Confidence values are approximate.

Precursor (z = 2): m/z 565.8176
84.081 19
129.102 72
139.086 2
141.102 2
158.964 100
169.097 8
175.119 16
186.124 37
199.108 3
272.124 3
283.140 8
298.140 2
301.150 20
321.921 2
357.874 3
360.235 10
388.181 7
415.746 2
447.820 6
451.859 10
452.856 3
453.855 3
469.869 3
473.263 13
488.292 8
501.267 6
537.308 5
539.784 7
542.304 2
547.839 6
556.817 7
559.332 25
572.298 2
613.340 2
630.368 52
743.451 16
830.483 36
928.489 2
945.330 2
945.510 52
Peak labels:
| m/z | ion |
|---|---|
| 175.12 | y1 +R |
| 360.24 | y3 +GK |
| 488.29 | y4 +Q |
| 559.33 | y5 +A |
| 630.37 | y6 +A |
| 743.45 | y7 +L |
| 830.48 | y8 +S |
| 415.75 | y8^2 |
| 945.51 | y9 +D |
| 473.26 | y9^2 |
| 537.31 | y10^2 +K |
| 186.12 | b2 +GK |
| 301.15 | b3 +D |
| 388.18 | b4 +S |
| 501.27 | b5 +L |
| 572.30 | b6 +A |
| 542.30 | y5-NH3 |
| 613.34 | y6-NH3 |
| 928.49 | y9-NH3 |
| 169.10 | b2-NH3 |
| 283.14 | b3-H2O |
| 556.82 | precursor-H2O^2 |
| 84.08 | K-NH3 immonium |
Peptide: GKDSLAAQGKR (high)
Elemental formula: C46H83N17O16 | Calculated mass: 1129.6204 Da | Precursor mass error: +0.2 ppm | Share of listed intensity explained: 61% | Neutral mass: 1129.621 Da | Order not fixed by the main ion series: G9-K10

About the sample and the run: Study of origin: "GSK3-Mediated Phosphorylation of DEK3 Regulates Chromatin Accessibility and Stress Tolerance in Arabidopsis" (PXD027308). The sample comes from Arabidopsis thaliana. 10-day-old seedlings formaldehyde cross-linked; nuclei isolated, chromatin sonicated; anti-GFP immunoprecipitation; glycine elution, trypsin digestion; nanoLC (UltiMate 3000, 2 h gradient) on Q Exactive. Recorded for this sample: material: seedling nuclei; time: 10 days old; genotype: DEK3 T313D-GFP (phospho-mimic); treatment: GFP immunoprecipitation; extract: anti-GFP pull-down of cross-linked nuclear extract. Protein digestion was performed with trypsin. MS2 spectra: HCD, acquired on Q Exactive.